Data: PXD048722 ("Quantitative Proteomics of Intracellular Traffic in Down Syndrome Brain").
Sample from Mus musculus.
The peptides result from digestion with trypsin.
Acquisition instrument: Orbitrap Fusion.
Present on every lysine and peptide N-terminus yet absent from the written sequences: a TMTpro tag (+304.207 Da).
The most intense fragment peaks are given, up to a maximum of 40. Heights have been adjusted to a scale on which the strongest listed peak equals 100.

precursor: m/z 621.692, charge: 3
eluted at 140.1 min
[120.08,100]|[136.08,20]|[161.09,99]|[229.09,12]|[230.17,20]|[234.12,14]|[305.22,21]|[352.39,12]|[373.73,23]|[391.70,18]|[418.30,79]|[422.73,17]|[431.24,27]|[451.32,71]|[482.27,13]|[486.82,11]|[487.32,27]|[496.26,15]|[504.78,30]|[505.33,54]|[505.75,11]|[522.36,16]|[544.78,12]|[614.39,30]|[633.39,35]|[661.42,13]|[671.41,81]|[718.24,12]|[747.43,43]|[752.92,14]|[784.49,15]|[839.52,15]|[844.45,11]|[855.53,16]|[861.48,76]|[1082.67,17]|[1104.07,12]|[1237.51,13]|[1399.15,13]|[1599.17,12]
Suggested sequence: LSQNNFALGYK (firm, 99%)
Chemical formula: C73[13C]14H137N17[15N]4O23
Monoisotopic mass: 1862.0547 Da
Explained intensity: 60%
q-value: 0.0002
Protein match: Non-selective voltage-gated ion channel VDAC3 (Vdac3, Q60931)
Position in protein: 164-174
Precursor neutral mass: 1862.054 Da
Order not fixed by the main ion series: none
Labelled peaks:
451.32,y1
614.39,y2
671.41,y3
784.49,y4
855.53,y5
418.30,b1
505.33,b2
633.39,b3
747.43,b4
861.48,b5
487.32,b2-H2O
844.45,b5-NH3
229.09,int NN
120.08,imm. F
136.08,imm. Y
305.22,intact tag